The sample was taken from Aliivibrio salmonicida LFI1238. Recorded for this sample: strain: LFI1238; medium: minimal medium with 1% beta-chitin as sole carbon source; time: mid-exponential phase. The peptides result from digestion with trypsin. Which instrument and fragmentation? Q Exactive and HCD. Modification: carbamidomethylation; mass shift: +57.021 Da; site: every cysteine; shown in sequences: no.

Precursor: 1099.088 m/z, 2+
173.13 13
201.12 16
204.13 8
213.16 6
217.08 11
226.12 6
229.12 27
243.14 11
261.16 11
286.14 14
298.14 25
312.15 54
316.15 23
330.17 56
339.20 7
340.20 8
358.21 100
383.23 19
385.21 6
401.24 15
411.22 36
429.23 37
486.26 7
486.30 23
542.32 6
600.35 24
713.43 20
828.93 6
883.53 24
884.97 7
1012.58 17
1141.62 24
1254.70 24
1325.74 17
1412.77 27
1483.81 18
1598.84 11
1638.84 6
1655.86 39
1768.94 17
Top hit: IDTVLGDASALEEGLLNKPGGK
Est. probability: 0.99
PTMs: none | Molecular formula: C95H161N25O34 | Theoretical neutral mass: 2196.1638 Da | Matched intensity: 93% | Observed mass: 2196.161 Da | Residues whose order the peaks leave open: I1-D2, G14-L15, G21-K22
Explained peaks: 358.21 is y4, 330.17 is b3, 312.15 is b3-H2O, 1655.86 is y17, 429.23 is b4, 411.22 is b4-H2O, 1412.77 is y14, 229.12 is b2, 298.14 is internal-DTV-H2O, 1141.62 is y11, 883.53 is y9, 600.35 is y6, 1254.70 is y12, 316.15 is internal-DTV, 486.30 is y5, 713.43 is y7, 1483.81 is y15, 1768.94 is y18, 1325.74 is y13, 1012.58 is y10, 201.12 is a2, 401.24 is a4, 286.14 is internal-LGD, 243.14 is y3-H2O, 1598.84 is y16, 261.16 is y3, 217.08 is internal-DT, 204.13 is y2, 340.20 is y4-H2O, 884.97 is y18^2, 385.21 is internal-VLGD, 1638.84 is y17-NH3, 213.16 is internal-VL, 542.32 is b5